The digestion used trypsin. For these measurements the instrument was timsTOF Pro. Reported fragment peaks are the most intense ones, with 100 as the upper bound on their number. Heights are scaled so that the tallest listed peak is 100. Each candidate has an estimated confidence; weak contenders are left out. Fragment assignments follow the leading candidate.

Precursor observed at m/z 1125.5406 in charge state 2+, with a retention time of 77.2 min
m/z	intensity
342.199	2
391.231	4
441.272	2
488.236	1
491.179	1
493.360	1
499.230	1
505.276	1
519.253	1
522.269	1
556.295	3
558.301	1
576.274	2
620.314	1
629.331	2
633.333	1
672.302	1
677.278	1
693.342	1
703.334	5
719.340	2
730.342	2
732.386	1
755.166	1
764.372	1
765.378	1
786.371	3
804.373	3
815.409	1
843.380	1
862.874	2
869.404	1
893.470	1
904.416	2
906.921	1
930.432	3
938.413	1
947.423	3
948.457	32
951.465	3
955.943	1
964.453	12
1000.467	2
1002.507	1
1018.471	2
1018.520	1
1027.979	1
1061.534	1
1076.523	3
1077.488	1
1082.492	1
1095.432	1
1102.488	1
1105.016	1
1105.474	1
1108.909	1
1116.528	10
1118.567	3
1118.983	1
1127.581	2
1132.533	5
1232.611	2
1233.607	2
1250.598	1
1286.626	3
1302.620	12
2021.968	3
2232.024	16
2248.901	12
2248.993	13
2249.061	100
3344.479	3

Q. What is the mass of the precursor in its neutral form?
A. Taking the proton mass 1.00728 off the m/z and then multiplying by 2 gives 2249.067 Da.

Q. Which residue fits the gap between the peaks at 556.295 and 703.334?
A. The gap amounts to 147.039; the matching residue is methionine (M) with oxidation at residue mass 147.035.

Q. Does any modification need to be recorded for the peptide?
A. Yes - oxidation on M6.

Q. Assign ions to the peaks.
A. y3+ = 391.231 | y4+ = 505.276 | y5+ = 633.333 | y6+ = 764.372 | y8+ = 948.457 | y9+ = 1061.534 | y10+ = 1118.567 | y11+ = 1232.611 | y18+ = 2021.968 | b3+ = 342.199 | b4+ = 441.272 | b5+ = 556.295 | b6+ = 703.334 | b7+ = 804.373 | b9+ = 1018.471 | b10+ = 1132.533 | b12+ = 1302.620 | y8-H2O+ = 930.432 | y14-H2O++ = 765.378 | b7-H2O+ = 786.371 | b9-H2O+ = 1000.467 | precursor-H2O++ = 1116.528 | y11+ isotope = 1233.607

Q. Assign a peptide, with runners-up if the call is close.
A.
* VEIVDM(ox)TDVNGIPSMQNPFK, probability 0.99